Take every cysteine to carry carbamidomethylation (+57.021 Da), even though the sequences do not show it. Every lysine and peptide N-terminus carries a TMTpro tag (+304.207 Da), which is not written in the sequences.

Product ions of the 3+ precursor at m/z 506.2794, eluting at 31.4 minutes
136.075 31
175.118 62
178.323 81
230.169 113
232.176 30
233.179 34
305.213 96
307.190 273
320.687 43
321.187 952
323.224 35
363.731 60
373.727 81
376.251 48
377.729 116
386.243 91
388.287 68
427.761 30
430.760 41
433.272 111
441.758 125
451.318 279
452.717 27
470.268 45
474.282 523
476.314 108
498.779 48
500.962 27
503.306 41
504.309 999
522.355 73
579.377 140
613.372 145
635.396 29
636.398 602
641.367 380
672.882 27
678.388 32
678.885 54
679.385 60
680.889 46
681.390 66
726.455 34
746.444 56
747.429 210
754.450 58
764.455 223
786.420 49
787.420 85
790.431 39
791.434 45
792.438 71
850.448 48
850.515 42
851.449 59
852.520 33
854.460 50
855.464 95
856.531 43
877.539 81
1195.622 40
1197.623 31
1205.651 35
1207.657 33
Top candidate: QSDQMTAK
Assignment confidence: 0.90
Chemical formula: C51[13C]14H111N13[15N]4O21S | Calculated monoisotopic mass: 1515.8212 Da | Precursor error: -3.2 ppm | Intensity explained: 11% | Bonds covered: 5 of 7 | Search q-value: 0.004 | From protein: BMP/retinoic acid-inducible neural-specific protein 1 (BRINP1, O60477) | Position in protein: 752-759 | Measured neutral mass: 1515.816 Da | Residues whose order the peaks leave open: S2-D3, M5-T6
Ions assigned:
- 305.213: cleaved tag
- 377.729: y(4)²⁺
- 433.272: b(1)
- 441.758: y(5)²⁺
- 451.318: y(1)
- 522.355: y(2)
- 754.450: y(4)
Further peaks fit a co-eluting peptide: AGAHLQGGAK, charge 3, m/z 506.64; its peaks: b(3) 504.309, y(3) 579.377, y(4) 636.398, b(4) 641.367, y(5) 764.455, y(6) 877.539

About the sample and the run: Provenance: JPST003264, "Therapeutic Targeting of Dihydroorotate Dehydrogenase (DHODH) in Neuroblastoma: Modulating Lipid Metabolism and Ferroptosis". Material from Homo sapiens was analysed. Conditions of this sample: strain: SK-N-BE(2)C; material: cells; medium: DMEM with 10% fetal bovine serum; mixed conditions: Regorafenib vs DMSO vehicle, DHODH shRNA knockdown vs LacZ control; fraction: fraction 7. enzyme=trypsin. Setup: Orbitrap Fusion Lumos, HCD.